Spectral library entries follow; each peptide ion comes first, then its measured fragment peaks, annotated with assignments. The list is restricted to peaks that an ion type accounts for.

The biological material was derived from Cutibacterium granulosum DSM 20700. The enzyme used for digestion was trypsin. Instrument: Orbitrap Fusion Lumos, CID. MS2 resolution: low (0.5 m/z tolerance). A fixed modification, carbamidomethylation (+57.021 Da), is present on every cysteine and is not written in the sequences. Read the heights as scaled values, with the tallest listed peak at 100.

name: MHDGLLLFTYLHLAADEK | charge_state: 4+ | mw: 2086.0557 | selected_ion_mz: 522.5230
# mass/charge, I, assignment
276.12, 14, y2+
334.22, 9, b6++
390.99, 42, y3+ or b7++
464.21, 22, b8++
515.17, 8, y5-H2O+ or b9++
530.29, 7, y9++
554.19, 20, b5+
580.98, 36, y10++
654.57, 100, y11++
667.41, 63, b6+
668.37, 21, b6+ 13C
701.98, 12, y12-H2O++
711.23, 22, y12++
780.45, 28, b7+
781.51, 16, b7+ 13C
//
Confidence: 99%

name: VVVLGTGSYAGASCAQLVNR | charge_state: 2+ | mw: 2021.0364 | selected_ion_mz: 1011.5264
# mass/charge, I, assignment
289.12, 7, y2+
388.24, 19, y3+
468.32, 9, b5+
501.39, 48, y4+
629.39, 22, y5+
700.52, 25, y6+
701.46, 6, y6+ 13C
713.41, 13, b8+
797.69, 6, y16-H2O++
858.55, 27, b9-H2O+
860.50, 25, y7+
863.15, 17, y17++
876.54, 14, b9+
877.43, 6, b9+ 13C
912.68, 14, y18++
929.65, 18, b10-H2O+
930.62, 12, b10-H2O+ 13C
947.55, 95, y8+ or b10+
986.58, 10, b11-H2O+
987.58, 7, b11-H2O+ 13C
1002.63, 12, parent-H2O++
1018.61, 16, y9+
1057.56, 25, y10-H2O+ or b12-H2O+
1075.63, 100, y10+
1076.65, 26, y10+ 13C
1144.71, 10, b13-H2O+
1146.67, 89, y11+
1147.78, 16, y11+ 13C
1162.74, 7, b13+
1304.69, 8, b14-H2O+
1309.76, 23, y12+
1310.68, 7, y12+ 13C
1393.77, 8, b15+
1396.78, 16, y13+
1397.69, 8, y13+ 13C
1453.74, 19, y14+
1454.76, 10, y14+ 13C
1521.90, 8, b16+
1522.80, 8, b16+ 13C
1554.88, 7, y15+
1593.77, 9, y16-H2O+
1611.86, 15, y16+
1612.84, 7, y16+ 13C
1616.96, 7, b17-H2O+
1634.89, 15, b17+
1635.90, 8, b17+ 13C
1715.90, 9, b18-H2O+
1725.00, 7, y17+
1734.01, 25, b18+
1735.01, 10, b18+ 13C
1848.09, 7, b19+
//
Confidence: 99%